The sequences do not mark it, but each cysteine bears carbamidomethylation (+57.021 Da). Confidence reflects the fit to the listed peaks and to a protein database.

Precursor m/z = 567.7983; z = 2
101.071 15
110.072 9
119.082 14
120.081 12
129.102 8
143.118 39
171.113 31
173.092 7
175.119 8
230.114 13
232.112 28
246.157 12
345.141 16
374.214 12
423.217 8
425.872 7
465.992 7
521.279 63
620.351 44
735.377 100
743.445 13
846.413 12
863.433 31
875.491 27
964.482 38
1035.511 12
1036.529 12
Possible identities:
1. VATQDVFQAR (almost certain)
Chemical formula: C49H79N15O16 | Precursor mass error: -0.8 ppm | Explained intensity: 79% | Bond coverage: 9 of 9 | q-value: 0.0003 | Neutral mass: 1133.582 Da
Assignments:
101.07 → immonium Q
120.08 → immonium F
143.12 → a2
171.11 → b2
173.09 → int. AT
175.12 → y1
230.11 → int. TQ
246.16 → y2
345.14 → int. TQD
374.21 → y3
423.22 → y7-18(2+)
521.28 → y4
620.35 → y5
735.38 → y6
846.41 → y7-17
863.43 → y7
964.48 → y8
1035.51 → y9

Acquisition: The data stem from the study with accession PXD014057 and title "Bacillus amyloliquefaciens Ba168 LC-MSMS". Organism of origin: Bacillus amyloliquefaciens. Sample details: strain: Ba168 (CGMCC 6462); material: culture supernatant proteins; medium: inorganic nitrogen medium (glucose, ammonium sulfate); time: 72 h; extract: ammonium sulfate precipitate, tryptic digest. Cleaved with trypsin. Spectra from Q Exactive.